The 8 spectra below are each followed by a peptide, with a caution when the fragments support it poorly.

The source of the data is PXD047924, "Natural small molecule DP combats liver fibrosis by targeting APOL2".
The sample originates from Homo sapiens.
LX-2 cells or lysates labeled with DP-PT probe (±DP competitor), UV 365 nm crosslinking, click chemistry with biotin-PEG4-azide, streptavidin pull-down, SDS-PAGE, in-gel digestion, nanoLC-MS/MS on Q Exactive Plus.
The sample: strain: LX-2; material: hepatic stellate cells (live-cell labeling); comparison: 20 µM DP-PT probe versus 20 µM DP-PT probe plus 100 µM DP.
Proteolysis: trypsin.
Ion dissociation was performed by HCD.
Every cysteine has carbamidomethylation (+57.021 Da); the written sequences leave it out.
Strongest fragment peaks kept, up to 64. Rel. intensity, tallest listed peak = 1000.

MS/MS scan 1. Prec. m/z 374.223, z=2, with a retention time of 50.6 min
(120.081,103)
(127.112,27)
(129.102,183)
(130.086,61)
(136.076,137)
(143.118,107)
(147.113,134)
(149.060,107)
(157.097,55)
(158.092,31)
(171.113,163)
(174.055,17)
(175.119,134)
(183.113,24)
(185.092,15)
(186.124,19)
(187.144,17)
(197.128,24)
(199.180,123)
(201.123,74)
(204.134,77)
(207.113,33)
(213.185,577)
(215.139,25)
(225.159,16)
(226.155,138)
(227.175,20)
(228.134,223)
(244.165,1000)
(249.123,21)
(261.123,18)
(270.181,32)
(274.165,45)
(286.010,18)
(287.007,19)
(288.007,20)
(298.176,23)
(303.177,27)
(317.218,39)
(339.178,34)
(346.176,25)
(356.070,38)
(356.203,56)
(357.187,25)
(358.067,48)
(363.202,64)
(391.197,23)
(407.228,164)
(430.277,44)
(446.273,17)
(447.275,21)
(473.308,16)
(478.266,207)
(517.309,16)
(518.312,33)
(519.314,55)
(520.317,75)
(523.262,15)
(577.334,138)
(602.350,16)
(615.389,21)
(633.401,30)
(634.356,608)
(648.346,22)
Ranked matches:
- LGVAYPK (confidence 0.99)
Mods: none; Formula: C36H58N8O9; Theoretical neutral mass: 746.4327 Da; Matched intensity: 59%; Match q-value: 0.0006; Order taken from the database: none
Marked peaks:
(120.081,103) none
(127.112,27) none
(129.102,183) y1-H2O
(130.086,61) y1-NH3
(136.076,137) Imm-Y
(143.118,107) a2
(147.113,134) y1
(149.060,107) none
(157.097,55) internal GV
(158.092,31) none
(171.113,163) b2
(174.055,17) none
(175.119,134) none
(183.113,24) none
(185.092,15) none
(186.124,19) none
(187.144,17) none
(197.128,24) none
(199.180,123) none
(201.123,74) none
(204.134,77) none
(207.113,33) none
(213.185,577) none
(215.139,25) none
(225.159,16) none
(226.155,138) y2-H2O
(227.175,20) none
(228.134,223) internal GVA
(244.165,1000) y2
(249.123,21) none
(261.123,18) internal YP
(270.181,32) b3
(274.165,45) none
(286.010,18) none
(287.007,19) none
(288.007,20) none
(298.176,23) none
(303.177,27) none
(317.218,39) none
(339.178,34) none
(346.176,25) none
(356.070,38) none
(356.203,56) none
(357.187,25) none
(358.067,48) none
(363.202,64) none
(391.197,23) internal GVAY
(407.228,164) y3
(430.277,44) none
(446.273,17) none
(447.275,21) none
(473.308,16) none
(478.266,207) y4
(517.309,16) none
(518.312,33) none
(519.314,55) none
(520.317,75) none
(523.262,15) none
(577.334,138) y5
(602.350,16) none
(615.389,21) none
(633.401,30) none
(634.356,608) y6
(648.346,22) none

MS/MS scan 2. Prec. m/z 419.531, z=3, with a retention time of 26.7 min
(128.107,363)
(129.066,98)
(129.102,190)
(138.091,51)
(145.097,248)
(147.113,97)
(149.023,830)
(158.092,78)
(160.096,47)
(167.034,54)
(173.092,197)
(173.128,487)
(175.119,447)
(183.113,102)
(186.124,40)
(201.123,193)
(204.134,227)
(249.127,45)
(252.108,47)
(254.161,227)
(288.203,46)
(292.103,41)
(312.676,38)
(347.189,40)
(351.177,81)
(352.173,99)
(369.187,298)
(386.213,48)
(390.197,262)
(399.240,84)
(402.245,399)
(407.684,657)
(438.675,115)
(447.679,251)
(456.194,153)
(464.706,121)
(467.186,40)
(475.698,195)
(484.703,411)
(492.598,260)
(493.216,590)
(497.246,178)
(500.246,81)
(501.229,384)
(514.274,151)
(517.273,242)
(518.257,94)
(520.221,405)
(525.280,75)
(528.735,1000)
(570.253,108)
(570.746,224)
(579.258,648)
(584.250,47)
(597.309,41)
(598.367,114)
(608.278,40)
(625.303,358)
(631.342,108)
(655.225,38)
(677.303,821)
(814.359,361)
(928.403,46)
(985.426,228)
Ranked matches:
- VTAGNHCDNLR (confidence 0.99)
Mods: only the fixed ones; Formula: C49H81N19O18S; Theoretical neutral mass: 1255.5728 Da; Matched intensity: 60%; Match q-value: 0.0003; Order taken from the database: none
Marked peaks:
(128.107,363) none
(129.066,98) internal AG
(129.102,190) none
(138.091,51) none
(145.097,248) internal TA-CO
(147.113,97) none
(149.023,830) none
(158.092,78) y1-NH3
(160.096,47) none
(167.034,54) none
(173.092,197) internal TA
(173.128,487) a2
(175.119,447) y1
(183.113,102) b2-H2O
(186.124,40) none
(201.123,193) b2
(204.134,227) none
(249.127,45) none
(252.108,47) internal NH
(254.161,227) none
(288.203,46) y2
(292.103,41) none
(312.676,38) none
(347.189,40) none
(351.177,81) none
(352.173,99) none
(369.187,298) none
(386.213,48) none
(390.197,262) none
(399.240,84) none
(402.245,399) y3
(407.684,657) y6^2
(438.675,115) none
(447.679,251) none
(456.194,153) y7-NH3^2
(464.706,121) y7^2
(467.186,40) none
(475.698,195) none
(484.703,411) y8-NH3^2
(492.598,260) none
(493.216,590) y8^2
(497.246,178) none
(500.246,81) y4-NH3
(501.229,384) none
(514.274,151) none
(517.273,242) y4
(518.257,94) none
(520.221,405) y9-NH3^2
(525.280,75) none
(528.735,1000) y9^2
(570.253,108) y10-H2O^2
(570.746,224) y10-NH3^2
(579.258,648) y10^2
(584.250,47) none
(597.309,41) none
(598.367,114) none
(608.278,40) none
(625.303,358) none
(631.342,108) none
(655.225,38) none
(677.303,821) y5
(814.359,361) y6
(928.403,46) y7
(985.426,228) y8

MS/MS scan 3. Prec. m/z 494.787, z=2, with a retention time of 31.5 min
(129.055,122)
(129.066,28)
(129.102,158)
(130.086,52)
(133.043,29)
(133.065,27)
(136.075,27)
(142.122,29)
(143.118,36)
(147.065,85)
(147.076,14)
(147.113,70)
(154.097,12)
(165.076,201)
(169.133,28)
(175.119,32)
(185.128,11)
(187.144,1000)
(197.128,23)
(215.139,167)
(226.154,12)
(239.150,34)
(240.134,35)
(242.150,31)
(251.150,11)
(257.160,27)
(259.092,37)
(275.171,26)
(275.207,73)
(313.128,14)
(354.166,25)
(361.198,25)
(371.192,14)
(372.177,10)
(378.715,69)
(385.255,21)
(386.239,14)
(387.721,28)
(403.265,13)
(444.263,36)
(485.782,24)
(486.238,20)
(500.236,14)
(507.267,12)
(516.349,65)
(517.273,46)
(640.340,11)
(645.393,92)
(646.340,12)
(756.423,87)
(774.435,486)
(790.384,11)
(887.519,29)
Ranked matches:
- TIEELQKK (confidence 0.99)
Mods: none; Formula: C43H77N11O15; Theoretical neutral mass: 987.5601 Da; Matched intensity: 74%; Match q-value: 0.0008; Order taken from the database: none
Marked peaks:
(129.055,122) none
(129.066,28) none
(129.102,158) y1-H2O
(130.086,52) y1-NH3
(133.043,29) none
(133.065,27) none
(136.075,27) none
(142.122,29) none
(143.118,36) none
(147.065,85) none
(147.076,14) none
(147.113,70) y1
(154.097,12) none
(165.076,201) none
(169.133,28) none
(175.119,32) none
(185.128,11) none
(187.144,1000) a2
(197.128,23) b2-H2O
(215.139,167) b2
(226.154,12) none
(239.150,34) none
(240.134,35) none
(242.150,31) internal LQ
(251.150,11) none
(257.160,27) internal QK
(259.092,37) internal EE
(275.171,26) none
(275.207,73) y2
(313.128,14) none
(354.166,25) internal IEE-H2O
(361.198,25) none
(371.192,14) internal ELQ
(372.177,10) internal IEE
(378.715,69) y6-H2O^2
(385.255,21) y3-H2O
(386.239,14) y3-NH3
(387.721,28) y6^2
(403.265,13) y3
(444.263,36) y7^2
(485.782,24) precursor-H2O^2
(486.238,20) none
(500.236,14) internal EELQ
(507.267,12) none
(516.349,65) y4
(517.273,46) none
(640.340,11) none
(645.393,92) y5
(646.340,12) none
(756.423,87) y6-H2O
(774.435,486) y6
(790.384,11) none
(887.519,29) y7

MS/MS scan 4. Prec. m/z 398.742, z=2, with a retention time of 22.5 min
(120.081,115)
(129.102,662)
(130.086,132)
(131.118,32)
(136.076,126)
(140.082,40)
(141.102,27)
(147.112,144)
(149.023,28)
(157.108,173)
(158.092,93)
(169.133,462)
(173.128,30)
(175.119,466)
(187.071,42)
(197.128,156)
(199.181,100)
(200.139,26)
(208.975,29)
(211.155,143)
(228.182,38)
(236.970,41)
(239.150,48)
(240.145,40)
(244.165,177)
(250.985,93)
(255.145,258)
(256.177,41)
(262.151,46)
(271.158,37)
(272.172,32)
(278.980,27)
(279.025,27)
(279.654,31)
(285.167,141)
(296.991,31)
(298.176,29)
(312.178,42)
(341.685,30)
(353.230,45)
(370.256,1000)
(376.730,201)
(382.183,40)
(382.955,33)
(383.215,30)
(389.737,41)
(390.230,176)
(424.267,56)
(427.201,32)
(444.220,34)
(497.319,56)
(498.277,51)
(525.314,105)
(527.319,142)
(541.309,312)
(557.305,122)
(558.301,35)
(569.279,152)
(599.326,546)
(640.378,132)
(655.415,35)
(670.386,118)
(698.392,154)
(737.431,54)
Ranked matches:
- RVPATPR (confidence 0.99)
Mods: none; Formula: C34H61N13O9; Theoretical neutral mass: 795.4715 Da; Matched intensity: 28%; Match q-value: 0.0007; Order taken from the database: none
Marked peaks:
(120.081,115) none
(129.102,662) none
(130.086,132) none
(131.118,32) none
(136.076,126) none
(140.082,40) none
(141.102,27) none
(147.112,144) none
(149.023,28) none
(157.108,173) y1-H2O
(158.092,93) y1-NH3
(169.133,462) none
(173.128,30) none
(175.119,466) y1
(187.071,42) none
(197.128,156) none
(199.181,100) none
(200.139,26) none
(208.975,29) none
(211.155,143) none
(228.182,38) a2
(236.970,41) none
(239.150,48) b2-NH3
(240.145,40) none
(244.165,177) none
(250.985,93) none
(255.145,258) y2-NH3
(256.177,41) b2
(262.151,46) y5-H2O^2
(271.158,37) y5^2
(272.172,32) y2
(278.980,27) none
(279.025,27) none
(279.654,31) none
(285.167,141) none
(296.991,31) none
(298.176,29) none
(312.178,42) y6-NH3^2
(341.685,30) none
(353.230,45) b3
(370.256,1000) none
(376.730,201) none
(382.183,40) none
(382.955,33) none
(383.215,30) none
(389.737,41) precursor-H2O^2
(390.230,176) precursor-NH3^2
(424.267,56) b4
(427.201,32) none
(444.220,34) none
(497.319,56) a5
(498.277,51) none
(525.314,105) b5
(527.319,142) none
(541.309,312) y5
(557.305,122) none
(558.301,35) none
(569.279,152) none
(599.326,546) none
(640.378,132) y6
(655.415,35) none
(670.386,118) none
(698.392,154) none
(737.431,54) none

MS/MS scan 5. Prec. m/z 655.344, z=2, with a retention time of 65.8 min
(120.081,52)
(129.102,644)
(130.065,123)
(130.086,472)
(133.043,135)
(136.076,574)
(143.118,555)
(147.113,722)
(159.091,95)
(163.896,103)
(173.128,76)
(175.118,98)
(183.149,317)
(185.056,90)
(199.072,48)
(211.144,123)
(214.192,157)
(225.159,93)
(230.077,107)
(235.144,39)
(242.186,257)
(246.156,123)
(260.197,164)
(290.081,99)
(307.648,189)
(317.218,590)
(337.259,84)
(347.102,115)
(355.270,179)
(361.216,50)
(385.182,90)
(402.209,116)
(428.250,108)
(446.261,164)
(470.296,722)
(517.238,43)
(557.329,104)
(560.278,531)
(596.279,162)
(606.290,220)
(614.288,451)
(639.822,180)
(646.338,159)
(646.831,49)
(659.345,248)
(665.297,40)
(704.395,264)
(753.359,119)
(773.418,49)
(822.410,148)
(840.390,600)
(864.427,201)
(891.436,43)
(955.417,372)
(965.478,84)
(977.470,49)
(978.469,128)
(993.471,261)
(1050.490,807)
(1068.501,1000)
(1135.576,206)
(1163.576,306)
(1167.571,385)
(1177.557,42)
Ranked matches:
- KLIDQFQMMR (confidence 0.80)
Marked peaks:
(120.081,52) Imm-F
(129.102,644) none
(130.065,123) none
(130.086,472) none
(133.043,135) none
(136.076,574) none
(143.118,555) none
(147.113,722) none
(159.091,95) none
(163.896,103) none
(173.128,76) none
(175.118,98) y1
(183.149,317) none
(185.056,90) none
(199.072,48) none
(211.144,123) none
(214.192,157) a2
(225.159,93) b2-NH3
(230.077,107) none
(235.144,39) none
(242.186,257) b2
(246.156,123) none
(260.197,164) none
(290.081,99) none
(307.648,189) none
(317.218,590) none
(337.259,84) b3-H2O
(347.102,115) none
(355.270,179) b3
(361.216,50) none
(385.182,90) none
(402.209,116) none
(428.250,108) none
(446.261,164) none
(470.296,722) b4
(517.238,43) none
(557.329,104) none
(560.278,531) none
(596.279,162) none
(606.290,220) none
(614.288,451) none
(639.822,180) none
(646.338,159) precursor-H2O^2
(646.831,49) precursor-NH3^2
(659.345,248) none
(665.297,40) none
(704.395,264) none
(753.359,119) none
(773.418,49) none
(822.410,148) none
(840.390,600) y6
(864.427,201) none
(891.436,43) none
(955.417,372) y7
(965.478,84) none
(977.470,49) none
(978.469,128) none
(993.471,261) none
(1050.490,807) y8-H2O
(1068.501,1000) y8
(1135.576,206) b9
(1163.576,306) y9-H2O
(1167.571,385) none
(1177.557,42) none

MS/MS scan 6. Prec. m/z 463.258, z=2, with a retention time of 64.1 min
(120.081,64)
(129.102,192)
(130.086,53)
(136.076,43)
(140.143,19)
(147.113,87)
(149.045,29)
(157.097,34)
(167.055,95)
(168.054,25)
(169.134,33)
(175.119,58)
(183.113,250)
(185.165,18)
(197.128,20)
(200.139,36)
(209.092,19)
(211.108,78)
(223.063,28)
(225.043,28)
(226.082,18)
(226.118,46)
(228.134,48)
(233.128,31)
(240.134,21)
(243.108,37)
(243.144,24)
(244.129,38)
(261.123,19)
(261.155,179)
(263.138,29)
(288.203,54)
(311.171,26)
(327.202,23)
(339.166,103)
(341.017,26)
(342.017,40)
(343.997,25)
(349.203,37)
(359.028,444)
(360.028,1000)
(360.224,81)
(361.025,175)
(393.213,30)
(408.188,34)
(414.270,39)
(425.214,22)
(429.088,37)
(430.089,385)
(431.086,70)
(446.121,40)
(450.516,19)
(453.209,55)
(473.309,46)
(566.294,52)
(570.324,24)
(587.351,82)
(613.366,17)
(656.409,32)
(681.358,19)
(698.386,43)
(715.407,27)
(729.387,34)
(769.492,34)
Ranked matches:
- [Gln->pyro-Glu]-QVQNLVNK (confidence 0.99)
Mods: cyclisation to pyroglutamate on the N-terminus; Formula: C40H68N12O13; Theoretical neutral mass: 924.5029 Da; Matched intensity: 30%; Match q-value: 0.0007; Order taken from the database: Q1-V2
Marked peaks:
(120.081,64) none
(129.102,192) y1-H2O
(130.086,53) y1-NH3
(136.076,43) none
(140.143,19) none
(147.113,87) y1
(149.045,29) none
(157.097,34) none
(167.055,95) none
(168.054,25) none
(169.134,33) none
(175.119,58) none
(183.113,250) a2
(185.165,18) none
(197.128,20) none
(200.139,36) none
(209.092,19) none
(211.108,78) b2
(223.063,28) none
(225.043,28) none
(226.082,18) none
(226.118,46) none
(228.134,48) none
(233.128,31) none
(240.134,21) none
(243.108,37) none
(243.144,24) y2-H2O
(244.129,38) y2-NH3
(261.123,19) none
(261.155,179) y2
(263.138,29) none
(288.203,54) none
(311.171,26) a3
(327.202,23) internal NLV
(339.166,103) b3
(341.017,26) none
(342.017,40) none
(343.997,25) none
(349.203,37) none
(359.028,444) none
(360.028,1000) none
(360.224,81) y3
(361.025,175) none
(393.213,30) none
(408.188,34) none
(414.270,39) none
(425.214,22) a4
(429.088,37) none
(430.089,385) none
(431.086,70) none
(446.121,40) none
(450.516,19) none
(453.209,55) b4
(473.309,46) y4
(566.294,52) b5
(570.324,24) y5-NH3
(587.351,82) y5
(613.366,17) none
(656.409,32) none
(681.358,19) none
(698.386,43) y6-NH3
(715.407,27) y6
(729.387,34) none
(769.492,34) none

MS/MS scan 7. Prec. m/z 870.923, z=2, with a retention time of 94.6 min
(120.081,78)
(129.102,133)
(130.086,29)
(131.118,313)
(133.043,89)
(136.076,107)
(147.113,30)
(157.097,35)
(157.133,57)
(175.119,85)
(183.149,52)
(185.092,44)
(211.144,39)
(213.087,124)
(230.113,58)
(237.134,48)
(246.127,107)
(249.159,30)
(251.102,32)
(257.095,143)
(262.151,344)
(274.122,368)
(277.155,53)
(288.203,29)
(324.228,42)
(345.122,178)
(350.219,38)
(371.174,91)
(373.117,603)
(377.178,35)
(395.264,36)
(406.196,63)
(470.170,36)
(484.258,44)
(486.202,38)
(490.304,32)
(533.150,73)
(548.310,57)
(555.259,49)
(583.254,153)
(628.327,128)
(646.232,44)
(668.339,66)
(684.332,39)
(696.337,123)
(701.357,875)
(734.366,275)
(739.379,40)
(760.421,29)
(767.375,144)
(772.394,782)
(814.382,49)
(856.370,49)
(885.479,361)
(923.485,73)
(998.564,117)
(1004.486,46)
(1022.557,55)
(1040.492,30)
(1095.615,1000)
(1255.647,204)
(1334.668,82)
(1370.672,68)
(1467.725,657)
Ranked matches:
- LCPDCPLLAPLNDSR (confidence 0.99)
Mods: only the fixed ones; Formula: C73H121N21O24S2; Theoretical neutral mass: 1739.8335 Da; Matched intensity: 78%; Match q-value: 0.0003; Order taken from the database: P10-N12
Marked peaks:
(120.081,78) none
(129.102,133) none
(130.086,29) none
(131.118,313) none
(133.043,89) Imm-C(cam)
(136.076,107) none
(147.113,30) none
(157.097,35) none
(157.133,57) none
(175.119,85) y1
(183.149,52) internal PL-CO
(185.092,44) internal PD-CO
(211.144,39) internal PL
(213.087,124) internal PD
(230.113,58) none
(237.134,48) none
(246.127,107) a2
(249.159,30) none
(251.102,32) none
(257.095,143) none
(262.151,344) y2
(274.122,368) b2
(277.155,53) none
(288.203,29) none
(324.228,42) internal PLL
(345.122,178) none
(350.219,38) none
(371.174,91) b3
(373.117,603) internal CPD
(377.178,35) y3
(395.264,36) internal PLLA
(406.196,63) none
(470.170,36) internal PDCP
(484.258,44) internal CPLL
(486.202,38) b4
(490.304,32) none
(533.150,73) internal CPDC
(548.310,57) y10^2
(555.259,49) none
(583.254,153) internal PDCPL
(628.327,128) y11^2
(646.232,44) b5
(668.339,66) none
(684.332,39) y6-NH3
(696.337,123) internal PDCPLL
(701.357,875) y6
(734.366,275) y13^2
(739.379,40) none
(760.421,29) none
(767.375,144) none
(772.394,782) y7
(814.382,49) y14^2
(856.370,49) b7
(885.479,361) y8
(923.485,73) none
(998.564,117) y9
(1004.486,46) none
(1022.557,55) none
(1040.492,30) b9
(1095.615,1000) y10
(1255.647,204) y11
(1334.668,82) none
(1370.672,68) y12
(1467.725,657) y13

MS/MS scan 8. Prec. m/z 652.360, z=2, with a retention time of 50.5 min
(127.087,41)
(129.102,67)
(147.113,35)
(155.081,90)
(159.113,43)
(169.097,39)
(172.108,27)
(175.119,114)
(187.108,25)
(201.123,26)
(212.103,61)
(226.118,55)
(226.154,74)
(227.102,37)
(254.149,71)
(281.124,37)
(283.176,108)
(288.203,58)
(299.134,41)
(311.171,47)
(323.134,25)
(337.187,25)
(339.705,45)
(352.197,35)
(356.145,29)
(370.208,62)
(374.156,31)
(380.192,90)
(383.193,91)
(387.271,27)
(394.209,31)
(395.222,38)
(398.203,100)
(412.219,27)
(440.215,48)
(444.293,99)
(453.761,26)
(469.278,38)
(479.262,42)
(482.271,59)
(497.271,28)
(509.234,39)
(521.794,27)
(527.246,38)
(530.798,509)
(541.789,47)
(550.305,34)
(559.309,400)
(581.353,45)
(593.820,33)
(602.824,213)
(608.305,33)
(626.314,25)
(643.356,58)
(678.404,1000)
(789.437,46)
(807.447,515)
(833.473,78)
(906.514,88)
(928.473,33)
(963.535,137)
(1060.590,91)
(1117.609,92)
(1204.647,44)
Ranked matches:
- VSGPGVEPHGVLR (confidence 0.99)
Mods: none; Formula: C57H94N18O17; Theoretical neutral mass: 1302.7044 Da; Matched intensity: 85%; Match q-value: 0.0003; Order taken from the database: none
Marked peaks:
(127.087,41) internal GP-CO
(129.102,67) none
(147.113,35) none
(155.081,90) internal GP
(159.113,43) a2
(169.097,39) b2-H2O
(172.108,27) none
(175.119,114) y1
(187.108,25) b2
(201.123,26) none
(212.103,61) internal GPG
(226.118,55) b3-H2O
(226.154,74) none
(227.102,37) internal EP
(254.149,71) internal PGV
(281.124,37) none
(283.176,108) none
(288.203,58) y2
(299.134,41) internal SGPG
(311.171,47) internal GPGV
(323.134,25) none
(337.187,25) none
(339.705,45) y6^2
(352.197,35) none
(356.145,29) none
(370.208,62) a5
(374.156,31) none
(380.192,90) b5-H2O
(383.193,91) internal PGVE
(387.271,27) y3
(394.209,31) none
(395.222,38) y7-H2O^2
(398.203,100) b5
(412.219,27) none
(440.215,48) none
(444.293,99) y4
(453.761,26) y8^2
(469.278,38) a6
(479.262,42) b6-H2O
(482.271,59) y9^2
(497.271,28) b6
(509.234,39) none
(521.794,27) y10-H2O^2
(527.246,38) none
(530.798,509) y10^2
(541.789,47) none
(550.305,34) y11-H2O^2
(559.309,400) y11^2
(581.353,45) y5
(593.820,33) y12-H2O^2
(602.824,213) y12^2
(608.305,33) b7-H2O
(626.314,25) b7
(643.356,58) precursor-H2O^2
(678.404,1000) y6
(789.437,46) y7-H2O
(807.447,515) y7
(833.473,78) none
(906.514,88) y8
(928.473,33) none
(963.535,137) y9
(1060.590,91) y10
(1117.609,92) y11
(1204.647,44) y12